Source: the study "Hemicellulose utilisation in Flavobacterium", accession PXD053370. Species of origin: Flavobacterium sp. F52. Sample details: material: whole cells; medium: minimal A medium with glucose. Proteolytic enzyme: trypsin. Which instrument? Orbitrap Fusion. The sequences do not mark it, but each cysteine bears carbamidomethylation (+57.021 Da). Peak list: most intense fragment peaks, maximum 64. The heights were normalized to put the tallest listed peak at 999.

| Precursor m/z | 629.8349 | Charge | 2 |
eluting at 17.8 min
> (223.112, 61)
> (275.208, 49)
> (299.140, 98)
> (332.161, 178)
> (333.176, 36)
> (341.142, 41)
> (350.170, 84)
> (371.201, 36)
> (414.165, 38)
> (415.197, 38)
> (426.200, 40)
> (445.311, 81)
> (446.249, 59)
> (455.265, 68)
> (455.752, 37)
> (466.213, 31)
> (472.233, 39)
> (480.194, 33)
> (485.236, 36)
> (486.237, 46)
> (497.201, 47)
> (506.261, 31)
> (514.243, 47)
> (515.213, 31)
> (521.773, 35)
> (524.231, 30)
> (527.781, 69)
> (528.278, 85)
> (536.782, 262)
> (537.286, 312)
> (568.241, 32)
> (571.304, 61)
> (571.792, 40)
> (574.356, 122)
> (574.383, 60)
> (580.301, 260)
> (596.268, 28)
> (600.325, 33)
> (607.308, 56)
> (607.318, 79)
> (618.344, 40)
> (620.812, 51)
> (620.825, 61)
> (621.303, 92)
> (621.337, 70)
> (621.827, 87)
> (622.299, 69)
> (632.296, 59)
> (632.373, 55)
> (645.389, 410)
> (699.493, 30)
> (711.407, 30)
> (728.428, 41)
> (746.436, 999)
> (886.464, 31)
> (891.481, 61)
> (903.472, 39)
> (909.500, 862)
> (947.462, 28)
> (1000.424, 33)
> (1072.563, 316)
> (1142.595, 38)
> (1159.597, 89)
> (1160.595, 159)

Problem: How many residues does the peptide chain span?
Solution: 11 amino acid residues.

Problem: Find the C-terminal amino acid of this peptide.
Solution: The residue is lysine (K).

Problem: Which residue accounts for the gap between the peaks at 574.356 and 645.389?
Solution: Observed 71.033, residue mass 71.037, matched to alanine (A).

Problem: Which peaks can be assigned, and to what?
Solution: y2+ = 275.208, b3-H2O+ = 332.161, b3+ = 350.170, internal SYY = 414.165, y4+ = 445.311, y8-H2O++ = 446.249, internal SYYT = 515.213, y9-H2O++ = 527.781, y9-NH3++ = 528.278, y9++ = 536.782, y9++ iso1 = 537.286, y10-H2O++ = 571.304, y10-NH3++ = 571.792, y5+ = 574.356, y10++ = 580.301, b5-H2O+ = 596.268, parent-H2O++ = 620.825, y6+ = 645.389, y7-H2O+ = 728.428, y7+ = 746.436, y8-H2O+ = 891.481, y8+ = 909.500, y9+ = 1072.563, y10+ = 1159.597

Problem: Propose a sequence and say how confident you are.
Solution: VSYYTAEGLKK
Estimated confidence: high

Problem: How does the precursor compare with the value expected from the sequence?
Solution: The calculated m/z comes out at 629.8375, for an error of -4.2 ppm.

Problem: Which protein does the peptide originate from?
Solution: Transcription elongation factor GreA (greA, A0A2N9P8C5, Flavobacterium columnare), residues 16 to 26 (shared; other genes: 1).

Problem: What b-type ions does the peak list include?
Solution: b3.

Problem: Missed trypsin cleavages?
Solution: Missed cleavages: 1; C-terminal to K10.